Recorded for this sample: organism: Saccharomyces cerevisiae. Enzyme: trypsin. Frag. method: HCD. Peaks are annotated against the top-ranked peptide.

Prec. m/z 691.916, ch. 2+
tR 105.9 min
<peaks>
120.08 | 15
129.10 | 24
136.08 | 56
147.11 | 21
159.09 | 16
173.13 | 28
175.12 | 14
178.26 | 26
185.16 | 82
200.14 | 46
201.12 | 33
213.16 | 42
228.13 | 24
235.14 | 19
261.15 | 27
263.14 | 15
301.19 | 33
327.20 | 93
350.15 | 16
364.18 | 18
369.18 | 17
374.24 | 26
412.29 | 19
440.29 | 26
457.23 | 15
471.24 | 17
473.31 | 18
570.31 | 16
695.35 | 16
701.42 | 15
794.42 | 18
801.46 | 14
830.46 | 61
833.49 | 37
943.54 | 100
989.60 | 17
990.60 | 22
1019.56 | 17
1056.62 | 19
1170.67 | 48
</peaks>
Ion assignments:
943.54	y(8)
327.20	b(3)
185.16	a(2)
830.46	y(7)
1170.67	y(10)
200.14	internal-NI-CO
213.16	b(2)
261.15	y(2)
440.29	b(4)
374.24	y(3)
129.10	y(1)-H2O
228.13	internal-NI
147.11	y(1)
1056.62	y(9)
412.29	a(4)
794.42	b(7)-NH3
473.31	y(4)
471.24	internal-IEEV
701.42	y(6)
457.23	internal-EEVV
Plausible peptides:
* LVNIIEEVVINK (prob. 99%)
Modifications: none; Intensity explained: 62%; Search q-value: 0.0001; Precursor neutral mass: 1381.817 Da; Order not shown by the fragments: L1-V2, E7-V8